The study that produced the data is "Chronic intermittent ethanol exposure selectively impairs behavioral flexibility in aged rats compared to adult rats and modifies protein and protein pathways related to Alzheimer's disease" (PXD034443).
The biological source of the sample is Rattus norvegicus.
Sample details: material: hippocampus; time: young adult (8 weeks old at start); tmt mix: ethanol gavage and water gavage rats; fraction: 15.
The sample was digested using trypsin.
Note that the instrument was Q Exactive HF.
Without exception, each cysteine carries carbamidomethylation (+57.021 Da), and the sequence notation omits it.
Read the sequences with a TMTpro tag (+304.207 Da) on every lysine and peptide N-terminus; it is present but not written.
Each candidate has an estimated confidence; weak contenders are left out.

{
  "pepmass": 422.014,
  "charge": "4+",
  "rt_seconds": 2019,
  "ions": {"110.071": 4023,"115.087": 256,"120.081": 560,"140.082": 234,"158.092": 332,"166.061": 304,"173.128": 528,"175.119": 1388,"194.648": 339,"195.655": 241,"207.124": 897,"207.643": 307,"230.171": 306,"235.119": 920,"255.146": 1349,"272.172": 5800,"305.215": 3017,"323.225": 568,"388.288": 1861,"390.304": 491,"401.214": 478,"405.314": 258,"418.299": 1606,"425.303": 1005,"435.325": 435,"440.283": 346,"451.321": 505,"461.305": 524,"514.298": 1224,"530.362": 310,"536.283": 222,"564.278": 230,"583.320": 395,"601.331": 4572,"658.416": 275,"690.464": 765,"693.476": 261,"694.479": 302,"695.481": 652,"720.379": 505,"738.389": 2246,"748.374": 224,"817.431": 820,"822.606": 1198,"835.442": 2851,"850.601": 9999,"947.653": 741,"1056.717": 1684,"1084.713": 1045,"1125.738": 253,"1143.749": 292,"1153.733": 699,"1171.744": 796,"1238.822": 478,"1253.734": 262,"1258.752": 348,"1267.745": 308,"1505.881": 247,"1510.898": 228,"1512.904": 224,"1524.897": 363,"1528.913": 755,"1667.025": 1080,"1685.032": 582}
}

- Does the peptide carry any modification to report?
  Modifications to report: none.

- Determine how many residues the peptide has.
  The peptide has 9 residues.

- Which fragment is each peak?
  - 175.119: y1+ +R
- 272.172: y2+ +P
- 401.214: y3+ +E
- 514.298: y4+ +L
- 601.331: y5+ +S
- 738.389: y6+ +H
- 835.442: y7+ +P
- 1267.745: y8+ +K
- 418.299: b1+ +L
- 850.601: b2+ +K
- 947.653: b3+ +P
- 1084.713: b4+ +H
- 1171.744: b5+ +S
- 158.092: y1-NH3+
- 255.146: y2-NH3+
- 583.320: y5-H2O+
- 720.379: y6-H2O+
- 817.431: y7-H2O+
- 1153.733: b5-H2O+
- 390.304: a1+
- 822.606: a2+
- 1056.717: a4+
- 1143.749: a5+
- 1685.032: precursor+
- 207.124: int PH-CO
- 235.119: int PH
- 530.362: int KP
- 564.278: int PHSLE
- 110.071: immonium H
- 305.215: intact tag

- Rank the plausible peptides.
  {"LKPHSLEPR": "99%"}

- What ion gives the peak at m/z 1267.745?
  The peak at m/z 1267.745 comes from y8+, that is, the last 8 residues (KPHSLEPR), charge 1+.

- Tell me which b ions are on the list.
  b1, b2, b3, b4 and b5.